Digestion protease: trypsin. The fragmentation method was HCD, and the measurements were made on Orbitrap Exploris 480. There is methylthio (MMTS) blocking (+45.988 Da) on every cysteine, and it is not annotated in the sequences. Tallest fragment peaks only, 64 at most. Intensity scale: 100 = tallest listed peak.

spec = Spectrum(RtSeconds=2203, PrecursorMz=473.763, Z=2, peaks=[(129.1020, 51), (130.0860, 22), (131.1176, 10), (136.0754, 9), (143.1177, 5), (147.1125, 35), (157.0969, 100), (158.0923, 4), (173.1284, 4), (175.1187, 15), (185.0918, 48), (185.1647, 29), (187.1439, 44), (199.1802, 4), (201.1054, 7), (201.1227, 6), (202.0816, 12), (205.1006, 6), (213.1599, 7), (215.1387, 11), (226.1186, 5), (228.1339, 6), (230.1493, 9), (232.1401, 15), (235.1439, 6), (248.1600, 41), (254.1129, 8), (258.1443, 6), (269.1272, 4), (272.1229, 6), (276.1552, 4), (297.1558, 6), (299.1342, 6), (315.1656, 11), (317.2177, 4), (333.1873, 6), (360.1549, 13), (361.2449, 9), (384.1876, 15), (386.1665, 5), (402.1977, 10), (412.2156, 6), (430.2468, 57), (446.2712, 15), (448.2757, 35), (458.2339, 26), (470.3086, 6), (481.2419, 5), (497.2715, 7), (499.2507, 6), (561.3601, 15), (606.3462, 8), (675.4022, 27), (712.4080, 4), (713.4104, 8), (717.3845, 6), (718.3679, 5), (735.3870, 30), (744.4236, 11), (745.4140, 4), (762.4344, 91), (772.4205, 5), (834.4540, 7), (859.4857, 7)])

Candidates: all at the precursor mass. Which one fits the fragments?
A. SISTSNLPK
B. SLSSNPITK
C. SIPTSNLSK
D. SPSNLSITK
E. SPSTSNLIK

Selected: D, SPSNLSITK. The b and y ion matches total 4 for A, 6 for B, 4 for C, 13 for D and 7 for E.

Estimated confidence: 99%
What each peak is:
129.10: y1-H2O
130.09: y1-NH3
147.11: y1
157.10: a2
173.13: int(LS-CO)
185.09: b2
187.14: int(IT-CO)
201.12: int(LS)
202.08: int(SN)
215.14: int(IT)
228.13: int(NL)
230.15: y2-H2O
248.16: y2
254.11: b3-H2O
272.12: b3
297.16: int(SNL-H2O)
299.13: int(PSN)
315.17: int(SNL)
361.24: y3
386.17: b4
402.20: int(SNLS)
412.22: int(PSNL)
430.25: y8 2+
448.28: y4
481.24: b5-H2O
499.25: b5
561.36: y5
675.40: y6
744.42: y7-H2O
745.41: y7-NH3
762.43: y7
859.49: y8